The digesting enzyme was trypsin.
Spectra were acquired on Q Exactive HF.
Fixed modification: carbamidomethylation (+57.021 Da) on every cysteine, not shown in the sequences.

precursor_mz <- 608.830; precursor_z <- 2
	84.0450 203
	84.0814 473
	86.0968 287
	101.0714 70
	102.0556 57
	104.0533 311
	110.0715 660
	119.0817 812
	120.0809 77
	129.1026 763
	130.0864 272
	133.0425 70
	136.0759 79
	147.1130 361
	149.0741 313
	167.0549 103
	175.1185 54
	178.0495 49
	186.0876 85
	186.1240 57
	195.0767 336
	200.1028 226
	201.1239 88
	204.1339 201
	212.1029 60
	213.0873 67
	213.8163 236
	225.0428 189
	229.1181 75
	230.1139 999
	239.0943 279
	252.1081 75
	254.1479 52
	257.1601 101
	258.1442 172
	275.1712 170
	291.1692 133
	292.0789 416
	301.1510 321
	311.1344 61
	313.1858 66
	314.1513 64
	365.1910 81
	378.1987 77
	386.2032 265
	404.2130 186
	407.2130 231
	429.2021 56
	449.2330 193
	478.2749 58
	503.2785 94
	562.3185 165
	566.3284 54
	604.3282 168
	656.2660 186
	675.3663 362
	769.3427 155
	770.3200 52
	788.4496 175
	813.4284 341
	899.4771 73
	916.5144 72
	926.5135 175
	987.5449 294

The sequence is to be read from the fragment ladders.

With a charge of 2+, the precursor at m/z 608.830 amounts to 1215.645 Da as a neutral molecule.

Take water plus a proton (19.018) as the start and read the y series from the C-terminus:
y1 147.1130: +128.0952 = K
y2 275.1712: +128.0582 = Q
y3 404.2130: +129.0418 = E
y4 503.2785: +99.0655 = V
y5 604.3282: +101.0497 = T
y6 675.3663: +71.0381 = A
y7 788.4496: +113.0833 = L/I
y8 916.5144: +128.0648 = Q
y9 987.5449: +71.0305 = A
Last y ion to MH+: 229.11 = a gap consistent with Q + T

The b series is read from the N-terminus and starts from a proton (1.007):
b2 230.1139: +229.1066 = a gap consistent with Q + T
b3 301.1510: +71.0371 = A
b4 429.2021: +128.0511 = Q

These singly charged ions give only part of the sequence: {229.1066}AQLATVEQK. L is written for L/I.

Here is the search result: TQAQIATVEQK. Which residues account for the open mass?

- TQ: calculated 229.106, observed 229.1066
Total: 1215.646 Da calculated, 1215.645 Da from the precursor.

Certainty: confident
Labelled peaks:
84.0450 imm(E-H2O)
84.0814 imm(K-NH3)
86.0968 imm(L/I)
101.0714 imm(Q)
102.0556 imm(E)
129.1026 y1-H2O
130.0864 y1-NH3
147.1130 y1
212.1029 b2-H2O
213.0873 b2-NH3
230.1139 b2
257.1601 y2-H2O
258.1442 y2-NH3
275.1712 y2
301.1510 b3
313.1858 internal AQI
386.2032 y3-H2O
404.2130 y3
429.2021 b4
503.2785 y4
604.3282 y5
675.3663 y6
788.4496 y7
899.4771 y8-NH3
916.5144 y8
987.5449 y9